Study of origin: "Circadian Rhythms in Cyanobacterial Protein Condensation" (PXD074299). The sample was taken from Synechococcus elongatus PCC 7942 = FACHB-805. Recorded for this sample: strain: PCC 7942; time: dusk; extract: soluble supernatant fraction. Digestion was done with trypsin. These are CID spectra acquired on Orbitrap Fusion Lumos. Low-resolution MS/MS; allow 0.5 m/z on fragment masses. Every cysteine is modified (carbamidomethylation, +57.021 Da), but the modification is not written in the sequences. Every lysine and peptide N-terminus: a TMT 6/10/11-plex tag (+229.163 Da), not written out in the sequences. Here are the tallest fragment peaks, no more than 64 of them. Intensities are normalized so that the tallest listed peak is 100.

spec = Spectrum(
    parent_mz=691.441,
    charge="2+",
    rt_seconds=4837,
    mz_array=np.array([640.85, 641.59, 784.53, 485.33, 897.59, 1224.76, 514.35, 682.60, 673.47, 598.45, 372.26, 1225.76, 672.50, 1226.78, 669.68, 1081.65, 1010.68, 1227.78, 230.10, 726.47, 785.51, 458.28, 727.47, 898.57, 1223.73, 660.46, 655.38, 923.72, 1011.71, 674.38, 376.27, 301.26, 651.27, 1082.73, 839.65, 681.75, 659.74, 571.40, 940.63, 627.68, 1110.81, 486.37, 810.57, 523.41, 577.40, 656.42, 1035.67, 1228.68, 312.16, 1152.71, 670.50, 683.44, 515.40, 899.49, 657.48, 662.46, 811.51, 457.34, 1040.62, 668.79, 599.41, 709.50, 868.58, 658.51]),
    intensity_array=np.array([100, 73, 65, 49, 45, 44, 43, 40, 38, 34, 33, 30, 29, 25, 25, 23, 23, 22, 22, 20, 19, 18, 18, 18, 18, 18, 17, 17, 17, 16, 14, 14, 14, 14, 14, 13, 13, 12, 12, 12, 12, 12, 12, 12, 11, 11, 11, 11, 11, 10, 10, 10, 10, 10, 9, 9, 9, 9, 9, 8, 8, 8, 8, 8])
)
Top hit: AALIGAITLGPR
Confidence: almost certain, 99%
Formula: C60[13C]4H113N16[15N]O16
Bond coverage: 9 of 11
Neutral mass: 1380.867 Da
Specificity: one end was not made by the enzyme
Stretches of unproven order: L9-G10, P11-R12
Annotation:
656.42  y6
727.47  y7
784.53  y8
897.59  y9
1010.68  y10
1081.65  y11
301.26  b1
372.26  b2
485.33  b3
598.45  b4
655.38  b5
726.47  b6
839.65  b7
940.63  b8
1110.81  b10
312.16  y3-NH3
709.50  y7-H2O
1035.67  b9-H2O
457.34  a3
682.60  precursor-H2O++
486.37  b3 isotope
599.41  b4 isotope
785.51  y8 isotope
898.57  y9 isotope
1011.71  y10 isotope
1082.73  y11 isotope